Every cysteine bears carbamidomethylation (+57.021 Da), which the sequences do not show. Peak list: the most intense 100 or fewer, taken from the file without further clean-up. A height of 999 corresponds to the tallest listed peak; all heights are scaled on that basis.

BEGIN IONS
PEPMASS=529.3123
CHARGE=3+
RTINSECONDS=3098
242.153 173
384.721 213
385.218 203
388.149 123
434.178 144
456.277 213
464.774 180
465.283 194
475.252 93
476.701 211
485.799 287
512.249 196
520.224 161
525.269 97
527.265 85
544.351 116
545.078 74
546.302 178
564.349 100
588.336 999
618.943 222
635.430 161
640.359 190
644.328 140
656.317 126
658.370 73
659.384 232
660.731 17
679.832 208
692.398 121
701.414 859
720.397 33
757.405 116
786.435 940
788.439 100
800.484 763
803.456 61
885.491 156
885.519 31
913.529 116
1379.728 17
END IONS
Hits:
- LKDSTLQVIIQEAK (prob. 0.90)
Mods: none
Monoisotopic mass: 1584.9087 Da
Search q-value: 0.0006
Neutral mass: 1584.915 Da
Order not fixed by the main ion series: L1-L6, Q11-A13
Ions assigned:
mz,ion
475.252,y4
588.336,y5
701.414,y6
800.484,y7
464.774,y8²⁺
658.370,b6
786.435,b7
885.491,b8
720.397,b13²⁺
640.359,b6-H2O
384.721,b7-H2O²⁺

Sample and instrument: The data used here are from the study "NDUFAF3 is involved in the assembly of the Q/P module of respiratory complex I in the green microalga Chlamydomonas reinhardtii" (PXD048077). This one is from Chlamydomonas reinhardtii. Sample details: material: purified mitochondria; extract: immunoprecipitation eluate. The digest was prepared with trypsin. The spectra were recorded on Q Exactive.